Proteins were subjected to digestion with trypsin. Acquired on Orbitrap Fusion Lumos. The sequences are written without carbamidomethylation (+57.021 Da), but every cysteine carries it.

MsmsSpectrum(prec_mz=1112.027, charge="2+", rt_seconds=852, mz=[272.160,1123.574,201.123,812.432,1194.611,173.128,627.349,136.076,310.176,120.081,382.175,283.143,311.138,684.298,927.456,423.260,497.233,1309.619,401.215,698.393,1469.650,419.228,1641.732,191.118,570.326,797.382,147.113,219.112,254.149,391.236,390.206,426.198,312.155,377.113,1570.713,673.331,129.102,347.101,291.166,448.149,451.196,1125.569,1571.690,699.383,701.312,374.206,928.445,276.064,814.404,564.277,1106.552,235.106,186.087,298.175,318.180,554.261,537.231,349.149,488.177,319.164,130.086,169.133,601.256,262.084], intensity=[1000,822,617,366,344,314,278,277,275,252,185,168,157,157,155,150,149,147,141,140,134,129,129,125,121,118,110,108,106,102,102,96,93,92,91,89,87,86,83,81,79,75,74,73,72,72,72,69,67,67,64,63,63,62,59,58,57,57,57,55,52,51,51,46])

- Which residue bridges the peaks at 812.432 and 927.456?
  Observed difference: 115.024. Matching residue: aspartate (D). Residue mass: 115.027.

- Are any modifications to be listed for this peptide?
  No, nothing to report.

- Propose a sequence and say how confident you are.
  SLAFYATCDAPVDNAGFLYK (confidence 99%)

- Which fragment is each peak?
  y(1) 147.113; y(2) 310.176; y(3) 423.260; y(4) 570.326; y(5) 627.349; y(6) 698.393; y(7) 812.432; y(8) 927.456; y(10) 1123.574; y(11) 1194.611; y(14) 1570.713; b(2) 201.123; b(3) 272.160; b(4) 419.228; y(1)-H2O 129.102; y(1)-NH3 130.086; y(10)-NH3 1106.552; b(3)-H2O 254.149; b(4)-H2O 401.215; b(5)-H2O 564.277; a(2) 173.128; a(4) 391.236; NA internal 186.087; AF-CO internal 191.118; AF internal 219.112; YA internal 235.106; TC internal 262.084; CD internal 276.064; FY-CO internal 283.143; FY internal 311.138; PVD internal 312.155; GFL internal 318.180; CDA internal 347.101; TCD internal 377.113; AFY internal 382.175; PVDN internal 426.198; ATCD internal 448.149; PVDNA internal 497.233; imm. F 120.081; imm. Y 136.076

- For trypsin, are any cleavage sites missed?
  No, none.

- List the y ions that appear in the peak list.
  y1, y2, y3, y4, y5, y6, y7, y8, y10, y11 and y14.

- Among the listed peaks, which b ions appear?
  b2, b3 and b4.

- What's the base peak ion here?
  What appears at m/z 272.160 is b(3), namely the first 3 residues (SLA), charge 1+.